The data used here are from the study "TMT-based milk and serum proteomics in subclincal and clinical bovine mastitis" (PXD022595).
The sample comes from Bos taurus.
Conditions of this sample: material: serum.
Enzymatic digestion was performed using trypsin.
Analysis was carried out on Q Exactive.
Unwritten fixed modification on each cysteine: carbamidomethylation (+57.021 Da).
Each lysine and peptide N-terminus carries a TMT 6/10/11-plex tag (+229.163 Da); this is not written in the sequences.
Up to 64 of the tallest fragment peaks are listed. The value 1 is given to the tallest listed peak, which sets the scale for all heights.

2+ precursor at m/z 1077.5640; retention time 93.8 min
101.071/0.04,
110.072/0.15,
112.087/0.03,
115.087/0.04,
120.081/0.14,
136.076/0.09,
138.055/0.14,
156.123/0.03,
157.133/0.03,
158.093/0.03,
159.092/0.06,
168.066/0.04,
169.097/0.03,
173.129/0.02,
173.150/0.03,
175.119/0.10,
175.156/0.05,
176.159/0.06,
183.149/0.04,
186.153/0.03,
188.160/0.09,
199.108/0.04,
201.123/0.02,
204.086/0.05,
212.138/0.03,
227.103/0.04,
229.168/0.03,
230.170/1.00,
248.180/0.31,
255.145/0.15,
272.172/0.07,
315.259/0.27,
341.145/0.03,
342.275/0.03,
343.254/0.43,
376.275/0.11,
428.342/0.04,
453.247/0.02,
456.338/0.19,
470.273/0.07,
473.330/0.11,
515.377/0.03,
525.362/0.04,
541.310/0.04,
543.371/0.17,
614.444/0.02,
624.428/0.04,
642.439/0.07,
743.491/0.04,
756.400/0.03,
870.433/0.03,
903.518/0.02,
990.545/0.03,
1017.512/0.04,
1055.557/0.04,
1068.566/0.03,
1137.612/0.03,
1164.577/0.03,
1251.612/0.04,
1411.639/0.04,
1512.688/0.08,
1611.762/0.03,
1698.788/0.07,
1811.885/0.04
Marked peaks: y1 +R 175.119, y2 +P 272.172, y4 +PT 470.273, y5 +A 541.310, y7 +SQ 756.400, y9 +FN 1017.512, y10 +F 1164.577, y11 +S 1251.612, y12 +C 1411.639, y13 +T 1512.688, y14 +V 1611.762, y15 +S 1698.788, y16 +I 1811.885, b1 +I 343.254, b2 +I 456.338, b3 +S 543.371, b4 +V 642.439, b5 +T 743.491, b6 +C 903.518, b7 +S 990.545, b8 +F 1137.612, y1-NH3 158.093, y2-NH3 255.145, y4-NH3 453.247, b3-H2O 525.362, b4-H2O 624.428, a1 315.259, a2 428.342, a3 515.377, a4 614.444, precursor-H2O++ 1068.566, AP internal 169.097, IS-CO internal 173.129, PT internal 199.108, IS internal 201.123, Q immonium 101.071, R-NH3 immonium 112.087, F immonium 120.081, intact tag 230.170
Candidates:
- IISVTCSFFNSQAPTPR	very strong, 99%
Mods: only the fixed ones | Chemical formula: C93[13C]4H153N24[15N]O28S | Monoisotopic mass: 2153.1142 Da | Precursor error: -0.4 ppm | Share of listed intensity explained: 69% | Protein match: Fetuin-B (FETUB, Q58D62) | Precursor neutral mass: 2153.113 Da | Order taken from the database: F9-N10, S11-Q12, P14-T15